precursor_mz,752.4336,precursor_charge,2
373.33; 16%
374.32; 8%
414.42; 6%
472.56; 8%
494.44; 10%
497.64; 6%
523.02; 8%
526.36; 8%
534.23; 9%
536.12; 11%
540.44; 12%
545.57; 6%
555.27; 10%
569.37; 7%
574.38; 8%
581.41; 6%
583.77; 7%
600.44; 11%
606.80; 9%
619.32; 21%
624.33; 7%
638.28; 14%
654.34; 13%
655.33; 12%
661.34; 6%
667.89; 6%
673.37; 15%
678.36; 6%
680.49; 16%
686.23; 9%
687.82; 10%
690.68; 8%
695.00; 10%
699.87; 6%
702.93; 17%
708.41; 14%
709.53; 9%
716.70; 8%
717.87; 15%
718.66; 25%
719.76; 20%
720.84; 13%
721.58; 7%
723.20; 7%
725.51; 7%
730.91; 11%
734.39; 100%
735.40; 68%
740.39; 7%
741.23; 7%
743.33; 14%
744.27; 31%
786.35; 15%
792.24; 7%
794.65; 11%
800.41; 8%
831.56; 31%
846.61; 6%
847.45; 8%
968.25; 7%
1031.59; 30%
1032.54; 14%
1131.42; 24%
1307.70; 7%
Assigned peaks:
373.33: y3
619.32: y5
831.56: y7
1031.59: y9
1307.70: y11
654.34: y11^2+
702.93: y12^2+
673.37: b6
786.35: b7
743.33: precursor-18^2+
744.27: precursor-17^2+
Peptide: VPYLSILVM(ox)VPTR
Match confidence: very strong
Calculated mass: 1502.8531 Da
Source protein: Probable eukaryotic initiation factor 4A (Tb10.70.0540, Q38AX7)
Protein positions: 108-120
Precursor neutral mass: 1502.853 Da
Order not shown by the fragments: Y3-L4, S5-I6, M9-V10, P11-R13

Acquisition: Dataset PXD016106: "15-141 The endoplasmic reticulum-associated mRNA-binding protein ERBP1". Source species: Trypanosoma brucei. Digest: trypsin. Data were collected with CID fragmentation on LTQ Orbitrap. Fragment masses are of low resolution, good to about 0.5 m/z.